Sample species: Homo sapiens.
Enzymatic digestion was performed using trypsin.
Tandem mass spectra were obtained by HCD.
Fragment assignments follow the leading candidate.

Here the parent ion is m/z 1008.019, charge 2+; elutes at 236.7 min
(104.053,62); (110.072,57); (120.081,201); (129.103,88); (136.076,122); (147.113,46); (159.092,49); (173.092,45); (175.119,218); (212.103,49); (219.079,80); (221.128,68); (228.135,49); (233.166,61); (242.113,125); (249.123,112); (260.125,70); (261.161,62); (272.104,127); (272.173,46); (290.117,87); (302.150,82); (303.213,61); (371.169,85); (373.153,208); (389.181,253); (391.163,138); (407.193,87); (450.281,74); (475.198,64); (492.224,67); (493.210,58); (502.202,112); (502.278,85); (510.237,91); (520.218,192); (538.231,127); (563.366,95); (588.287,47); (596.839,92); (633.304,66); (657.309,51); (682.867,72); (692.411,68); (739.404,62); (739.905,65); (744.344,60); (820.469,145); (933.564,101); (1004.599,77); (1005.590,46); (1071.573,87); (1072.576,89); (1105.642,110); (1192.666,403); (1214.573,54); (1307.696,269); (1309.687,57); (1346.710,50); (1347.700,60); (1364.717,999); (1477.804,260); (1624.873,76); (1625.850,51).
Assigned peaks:
1364.717 y12
1192.666 y10
1307.696 y11
1477.804 y13
175.119 y1
373.153 b4-H2O
120.081 imm. F
520.218 b5-H2O
820.469 y6
391.163 b4
272.104 b3-H2O
538.231 b5
242.113 int AST-H2O
249.123 int TF
1105.642 y9
933.564 y7
563.366 y4
596.839 y10²⁺
510.237 a5
407.193 int ASTF
290.117 b3
1004.599 y8
1624.873 y14
450.281 y3
682.867 y12²⁺
260.125 int AST
221.128 int TF-CO
692.411 y5
633.304 b6-H2O
739.905 y13²⁺+i
261.161 int FI
104.053 imm. M
739.404 y13²⁺
303.213 y2
233.166 int FI-CO
1347.700 y12-NH3
1346.710 y12-H2O
173.092 int TA
Proposed peptide: MASTFIGN[+0.9840]STAIQELFKR
How sure: 0.98
Competing matches: -
Formula: C89H143N23O28S
Calculated monoisotopic mass: 2014.0194 Da
Backbone bonds with an ion: 15 of 17
Organism: Homo sapiens
Precursor neutral mass: 2014.023 Da
Order taken from the database: M1-S3